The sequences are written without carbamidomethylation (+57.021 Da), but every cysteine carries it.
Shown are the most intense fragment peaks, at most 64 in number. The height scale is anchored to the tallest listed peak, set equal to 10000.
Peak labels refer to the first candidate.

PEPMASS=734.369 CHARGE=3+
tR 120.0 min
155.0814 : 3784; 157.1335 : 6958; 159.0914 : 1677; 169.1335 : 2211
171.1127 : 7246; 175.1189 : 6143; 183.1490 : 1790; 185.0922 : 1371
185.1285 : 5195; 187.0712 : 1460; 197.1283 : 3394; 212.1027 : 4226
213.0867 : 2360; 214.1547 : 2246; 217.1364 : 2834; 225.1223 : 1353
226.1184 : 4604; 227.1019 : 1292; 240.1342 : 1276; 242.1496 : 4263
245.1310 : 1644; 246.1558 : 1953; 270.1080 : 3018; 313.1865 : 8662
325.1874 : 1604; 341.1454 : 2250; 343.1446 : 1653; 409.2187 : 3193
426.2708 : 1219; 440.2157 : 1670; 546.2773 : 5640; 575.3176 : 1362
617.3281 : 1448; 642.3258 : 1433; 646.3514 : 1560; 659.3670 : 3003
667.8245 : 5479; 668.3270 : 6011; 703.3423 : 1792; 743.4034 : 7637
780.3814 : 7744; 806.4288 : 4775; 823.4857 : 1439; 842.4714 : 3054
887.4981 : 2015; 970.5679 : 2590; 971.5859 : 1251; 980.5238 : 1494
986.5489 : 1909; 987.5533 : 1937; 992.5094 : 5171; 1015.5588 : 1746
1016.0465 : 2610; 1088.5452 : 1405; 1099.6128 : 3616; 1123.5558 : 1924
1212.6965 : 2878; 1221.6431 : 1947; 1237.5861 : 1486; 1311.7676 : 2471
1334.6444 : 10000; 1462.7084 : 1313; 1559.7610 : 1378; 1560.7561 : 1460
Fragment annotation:
- 175.1189: y1
- 246.1558: y2
- 409.2187: y3
- 546.2773: y4
- 659.3670: y5
- 806.4288: y6
- 992.5094: y7
- 1123.5558: y8
- 1237.5861: y9
- 1334.6444: y10
- 667.8245: y10 2+
- 703.3423: y11 2+
- 1462.7084: y12
- 1559.7610: y13
- 780.3814: y13 2+
- 185.1285: b2
- 313.1865: b3
- 426.2708: b4
- 157.1335: a2
- 155.0814: PG internal
- 185.0922: DP-CO internal
- 212.1027: PN internal
- 213.0867: DP internal
- 214.1547: LQ-CO internal
- 226.1184: PGA internal
- 242.1496: LQ internal
- 270.1080: DPG internal
- 341.1454: DPGA internal
- 343.1446: PNM internal
- 159.0914: imm(W)
- 668.3270: y10 2+ iso1
- 1560.7561: y13 iso1
Top candidate: ALQLTDPGAPNMWFLHYAR
Match probability: 0.99
Close rivals: none in contention
Calculated monoisotopic mass: 2200.0888 Da | Bonds covered: 16 of 18 | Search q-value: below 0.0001 | Species: Ruegeria pomeroyi | Measured neutral mass: 2200.085 Da | Order taken from the database: A1-L2, T5-D6

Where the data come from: The study covers Alteromonas macleodii and Ruegeria pomeroyi DSS-3. Experimental condition: strain: DSS-3; material: cells; medium: glucose + acetate. Digested with trypsin. Instrument used: Orbitrap Fusion.